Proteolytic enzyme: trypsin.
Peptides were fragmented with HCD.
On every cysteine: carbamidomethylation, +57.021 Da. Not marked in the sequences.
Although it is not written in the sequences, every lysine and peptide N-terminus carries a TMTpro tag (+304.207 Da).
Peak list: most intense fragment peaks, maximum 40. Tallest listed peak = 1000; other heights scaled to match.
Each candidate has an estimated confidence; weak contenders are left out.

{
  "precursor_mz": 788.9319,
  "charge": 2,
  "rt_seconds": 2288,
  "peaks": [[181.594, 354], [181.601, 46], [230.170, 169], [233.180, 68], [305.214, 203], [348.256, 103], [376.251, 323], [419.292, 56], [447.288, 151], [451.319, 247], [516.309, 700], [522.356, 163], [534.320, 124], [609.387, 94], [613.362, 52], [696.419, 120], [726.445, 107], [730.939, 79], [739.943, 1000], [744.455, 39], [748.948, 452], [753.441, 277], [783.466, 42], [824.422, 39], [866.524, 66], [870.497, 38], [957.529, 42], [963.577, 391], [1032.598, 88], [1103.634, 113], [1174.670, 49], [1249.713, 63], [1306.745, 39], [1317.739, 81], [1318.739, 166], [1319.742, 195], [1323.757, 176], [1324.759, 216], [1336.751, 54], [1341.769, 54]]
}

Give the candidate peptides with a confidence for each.
AAS(ph)PLGSSAK
Confidence: 0.99

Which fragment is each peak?
305.214 [intact tag], 348.256 [a1], 376.251 [b1], 419.292 [a2], 447.288 [b2], 451.319 [y1], 516.309 [b3-H3PO4], 522.356 [y2], 609.387 [y3], 613.362 [b4-H3PO4], 696.419 [y4], 726.445 [b5-H3PO4], 739.943 [parent-H3PO4++], 753.441 [y5], 783.466 [b6-H3PO4], 824.422 [b5], 866.524 [y6], 870.497 [b7-H3PO4], 957.529 [b8-H3PO4], 963.577 [y7], 1032.598 [y8-H3PO4], 1103.634 [y9-H3PO4]

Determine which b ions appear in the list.
b1, b2 and b5.

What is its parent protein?
Ribosome-binding protein 1 (Rrbp1, Q6ZPS0), residues 728 to 737.

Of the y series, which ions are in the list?
y1, y2, y3, y4, y5, y6 and y7.

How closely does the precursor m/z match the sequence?
With a calculated m/z of 788.9332, the error comes to -1.7 ppm.